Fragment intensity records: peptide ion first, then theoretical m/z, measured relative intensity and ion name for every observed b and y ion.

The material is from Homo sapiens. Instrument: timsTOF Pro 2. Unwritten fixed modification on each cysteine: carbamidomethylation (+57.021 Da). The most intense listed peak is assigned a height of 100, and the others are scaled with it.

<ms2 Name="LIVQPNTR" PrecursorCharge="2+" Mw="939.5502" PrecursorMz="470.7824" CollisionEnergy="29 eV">
<productMz>227.18 326.24 487.26 615.32 714.39 827.47</productMz>
<ab>36.69 20.20 88.67 89.89 100.00 26.86</ab>
<ann>"b2" "b3" "y4" "y5" "y6" "y7"</ann>
</ms2>

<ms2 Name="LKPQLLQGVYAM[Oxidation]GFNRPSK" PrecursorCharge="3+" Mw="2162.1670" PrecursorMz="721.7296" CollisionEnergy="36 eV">
<productMz>403.22 439.78 512.26 693.47 792.40 805.43 878.55 912.97 952.47 961.50</productMz>
<ab>85.69 70.90 58.15 58.69 100.00 33.15 79.59 43.87 53.56 44.90</ab>
<ann>"y7(2+)" "b8(2+)" "y9(2+)" "b6" "y14(2+)" "y7" "b8" "y16(2+)" "y8" "y17(2+)"</ann>
</ms2>

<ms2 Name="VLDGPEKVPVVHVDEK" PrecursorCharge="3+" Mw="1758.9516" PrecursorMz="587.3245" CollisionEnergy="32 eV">
<productMz>461.75 490.25 511.29 627.31 716.89 726.38 739.40 742.91 774.41 825.45 922.50 935.52 1021.57 1034.59 1133.66</productMz>
<ab>74.90 53.08 23.05 93.41 55.96 58.01 18.10 64.21 42.38 37.87 100.00 24.28 30.44 52.25 62.55</ab>
<ann>"y8(2+)" "y4" "y9(2+)" "y5" "y13(2+)" "y6" "b7" "b14(2+)" "y14(2+)" "y7" "y8" "b9" "y9" "b10" "b11"</ann>
</ms2>

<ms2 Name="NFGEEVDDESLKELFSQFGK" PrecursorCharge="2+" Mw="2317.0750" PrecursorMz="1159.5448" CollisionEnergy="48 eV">
<productMz>566.29 577.23 676.29 713.36 791.32 826.45 906.35 1283.70 1363.60 1527.77 1642.80</productMz>
<ab>74.80 89.50 78.32 100.00 41.97 70.61 22.38 62.94 9.79 65.72 44.07</ab>
<ann>"y5" "b5" "b6" "y6" "b7" "y7" "b8" "y11" "b12" "y13" "y14"</ann>
</ms2>

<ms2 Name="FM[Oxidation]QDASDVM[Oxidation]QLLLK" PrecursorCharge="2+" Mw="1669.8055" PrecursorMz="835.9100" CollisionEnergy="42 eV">
<productMz>295.11 373.28 423.17 486.36 538.20 609.23 614.42 696.27 761.46 860.53 975.55 1062.59 1133.62 1185.46 1248.65 1298.54 1376.71</productMz>
<ab>64.55 61.43 83.84 52.49 51.12 22.42 59.62 34.99 51.56 57.42 32.74 30.05 100.00 53.37 76.66 27.34 56.93</ab>
<ann>"b2" "y3" "b3" "y4" "b4" "b5" "y5" "b6" "y6" "y7" "y8" "y9" "y10" "b10" "y11" "b11" "y12"</ann>
</ms2>

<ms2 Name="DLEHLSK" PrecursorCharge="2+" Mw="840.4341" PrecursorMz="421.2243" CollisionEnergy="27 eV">
<productMz>234.14 347.23 484.29 495.22 608.30 613.33 695.34</productMz>
<ab>62.99 95.02 60.99 64.01 30.49 100.00 45.00</ab>
<ann>"y2" "y3" "y4" "b4" "b5" "y5" "b6"</ann>
</ms2>

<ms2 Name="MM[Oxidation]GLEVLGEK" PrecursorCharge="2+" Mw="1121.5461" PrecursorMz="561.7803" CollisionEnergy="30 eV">
<productMz>333.18 446.26 545.33 677.30 844.48 991.51</productMz>
<ab>71.19 57.62 75.00 100.00 71.19 36.96</ab>
<ann>"y3" "y4" "y5" "b6" "y8" "y9"</ann>
</ms2>

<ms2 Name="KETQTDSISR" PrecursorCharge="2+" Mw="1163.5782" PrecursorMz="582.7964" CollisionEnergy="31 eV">
<productMz>258.14 462.27 588.30 678.34 703.33 907.45 1036.49</productMz>
<ab>73.19 39.87 96.73 100.00 39.21 60.11 45.75</ab>
<ann>"b2" "y4" "b5" "y6" "b6" "y8" "y9"</ann>
</ms2>

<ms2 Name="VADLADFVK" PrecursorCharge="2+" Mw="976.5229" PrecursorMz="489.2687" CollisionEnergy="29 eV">
<productMz>286.14 393.25 508.28 579.31 692.40 732.36 807.42 878.46</productMz>
<ab>62.01 74.32 60.35 54.20 62.55 41.33 71.48 100.00</ab>
<ann>"b3" "y3" "y4" "y5" "y6" "b7" "y7" "y8"</ann>
</ms2>

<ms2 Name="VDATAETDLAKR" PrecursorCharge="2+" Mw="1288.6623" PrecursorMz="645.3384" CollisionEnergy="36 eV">
<productMz>303.21 387.19 487.34 602.36 688.31 703.41 803.34 832.45 903.49 987.46 1004.54 1075.57</productMz>
<ab>76.37 55.42 62.84 47.29 58.79 58.79 100.00 67.58 54.05 98.63 85.16 61.47</ab>
<ann>"y2" "b4" "y4" "y5" "b7" "y6" "b8" "y7" "y8" "b10" "y9" "y10"</ann>
</ms2>

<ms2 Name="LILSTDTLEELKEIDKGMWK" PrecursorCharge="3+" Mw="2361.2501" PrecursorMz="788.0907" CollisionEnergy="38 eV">
<productMz>227.18 333.19 521.25 624.34 643.37 649.35 857.50 860.45 917.97 968.49 1006.50 1012.01 1068.55 1134.60 1228.67 1505.77</productMz>
<ab>56.05 93.41 63.18 87.35 49.44 54.39 61.52 100.00 54.39 76.90 50.54 90.09 71.44 39.01 27.47 53.86</ab>
<ann>"b2" "y2" "y4" "y10(2+)" "b6" "y5" "b8" "y14(2+)" "y15(2+)" "y16(2+)" "y8" "y17(2+)" "y18(2+)" "y9" "b11" "y12"</ann>
</ms2>

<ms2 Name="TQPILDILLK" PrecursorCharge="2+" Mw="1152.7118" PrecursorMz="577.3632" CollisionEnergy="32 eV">
<productMz>486.36 601.39 714.48 781.45 827.56 924.61 1007.61</productMz>
<ab>26.27 16.77 44.31 29.74 22.16 100.00 7.59</ab>
<ann>"y4" "y5" "y6" "b7" "y7" "y8" "b9"</ann>
</ms2>